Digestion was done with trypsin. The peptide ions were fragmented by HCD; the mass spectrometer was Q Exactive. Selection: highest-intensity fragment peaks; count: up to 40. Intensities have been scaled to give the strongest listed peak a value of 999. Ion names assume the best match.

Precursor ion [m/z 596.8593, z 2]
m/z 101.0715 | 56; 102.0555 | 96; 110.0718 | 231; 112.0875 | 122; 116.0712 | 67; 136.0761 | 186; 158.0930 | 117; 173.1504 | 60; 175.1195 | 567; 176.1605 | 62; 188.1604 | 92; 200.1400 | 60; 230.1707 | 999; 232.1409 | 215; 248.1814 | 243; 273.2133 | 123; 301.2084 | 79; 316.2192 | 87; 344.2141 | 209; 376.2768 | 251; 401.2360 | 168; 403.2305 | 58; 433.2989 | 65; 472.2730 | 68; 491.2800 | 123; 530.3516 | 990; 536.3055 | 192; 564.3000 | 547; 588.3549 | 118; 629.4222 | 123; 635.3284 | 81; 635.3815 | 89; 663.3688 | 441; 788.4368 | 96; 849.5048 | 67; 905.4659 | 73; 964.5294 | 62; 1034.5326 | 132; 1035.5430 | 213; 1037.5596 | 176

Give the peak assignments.
376.2768 → y1
433.2989 → y2
530.3516 → y3
629.4222 → y4
849.5048 → y6
344.2141 → b1
401.2360 → b2
564.3000 → b3
663.3688 → b4
316.2192 → a1
536.3055 → a3
136.0761 → immonium Y
230.1707 → tag ion

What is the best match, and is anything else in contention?
[TMT6plex]-NGYVPGK[TMT6plex]
P(correct): 99%

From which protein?
Coronin (CORO1C, A0A669B2Y9), residues 393 to 399.